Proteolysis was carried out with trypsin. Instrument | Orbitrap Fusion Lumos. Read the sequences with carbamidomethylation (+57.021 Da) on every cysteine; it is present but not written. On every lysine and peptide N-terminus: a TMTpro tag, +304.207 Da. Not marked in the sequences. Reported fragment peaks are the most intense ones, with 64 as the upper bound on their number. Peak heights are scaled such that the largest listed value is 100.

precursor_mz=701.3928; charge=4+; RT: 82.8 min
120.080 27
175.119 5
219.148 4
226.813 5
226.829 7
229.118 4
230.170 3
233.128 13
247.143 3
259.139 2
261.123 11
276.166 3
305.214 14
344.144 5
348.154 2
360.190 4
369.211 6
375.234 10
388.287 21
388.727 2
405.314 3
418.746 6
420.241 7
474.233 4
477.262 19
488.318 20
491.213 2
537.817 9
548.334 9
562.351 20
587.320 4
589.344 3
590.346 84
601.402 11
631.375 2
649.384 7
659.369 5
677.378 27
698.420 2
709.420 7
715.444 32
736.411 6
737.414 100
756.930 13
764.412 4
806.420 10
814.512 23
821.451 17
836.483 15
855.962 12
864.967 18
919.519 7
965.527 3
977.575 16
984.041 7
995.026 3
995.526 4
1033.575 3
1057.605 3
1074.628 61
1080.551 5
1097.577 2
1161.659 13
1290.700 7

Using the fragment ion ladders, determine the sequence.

Charge 4+ and m/z 701.3928 put the neutral mass of the precursor at 2801.542 Da.

y series from the C-terminal end, starting value H2O + H+ (19.018):
y1 175.119: +156.101 = R
y2 276.166: +101.047 = T
y3 375.234: +99.068 = V
y4 488.318: +113.084 = L/I
y5 601.402: +113.084 = L/I
y6 715.444: +114.042 = N
y7 814.512: +99.068 = V
y8 977.575: +163.063 = Y
y9 1074.628: +97.053 = P
y10 1161.659: +87.031 = S
y11 1290.700: +129.041 = E
Gap between the last y ion and the whole peptide (MH+): 1511.85 = a stretch that the mass alone does not identify

b series, read from the N-terminus, starting from a proton (1.007):
b1 420.241: +419.234 = D with the terminal +304.21
b2 477.262: +57.021 = G
b3 590.346: +113.084 = L/I
b4 737.414: +147.068 = F
b5 836.483: +99.069 = V
b6 965.527: +129.044 = E
b7 1080.551: +115.024 = D

Joining the ladders at b 1080.551 and y 1290.700: 432.31 = K(+304.21)

Spectrum assigned to DGIFVEDKESPYVNLIVTR (calc. 2801.546 Da). The steps do not tell L from I, so the letters chosen there are not shown by the ladders.

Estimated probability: 0.99
Fragment assignments: 120.080 = F immonium, 175.119 = y1, 219.148 = internal FV-CO, 229.118 = internal VE, 233.128 = internal PY-CO, 247.143 = internal FV, 259.139 = y2-NH3, 261.123 = internal PY, 276.166 = y2, 305.214 = cleaved tag, 344.144 = internal VED, 348.154 = internal SPY, 360.190 = internal PYV, 375.234 = y3, 420.241 = b1, 474.233 = internal PYVN, 477.262 = b2, 488.318 = y4, 491.213 = internal FVED, 537.817 = y9^2, 548.334 = internal DK, 562.351 = a3, 587.320 = internal PYVNL, 590.346 = b3, 601.402 = y5, 631.375 = internal KES-H2O, 649.384 = internal KES, 659.369 = internal EDK-H2O, 677.378 = internal EDK, 698.420 = y6-NH3, 709.420 = a4, 715.444 = y6, 737.414 = b4, 756.930 = b8^2, 764.412 = internal DKES, 806.420 = internal EDKE, 814.512 = y7, 821.451 = b9^2, 836.483 = b5, 855.962 = b10-H2O^2, 864.967 = b10^2, 919.519 = y13^2, 965.527 = b6, 977.575 = y8, 984.041 = y14^2, 995.026 = b12^2, 995.526 = b12^2 iso1, 1033.575 = y15^2, 1057.605 = y9-NH3, 1074.628 = y9, 1080.551 = b7, 1161.659 = y10, 1290.700 = y11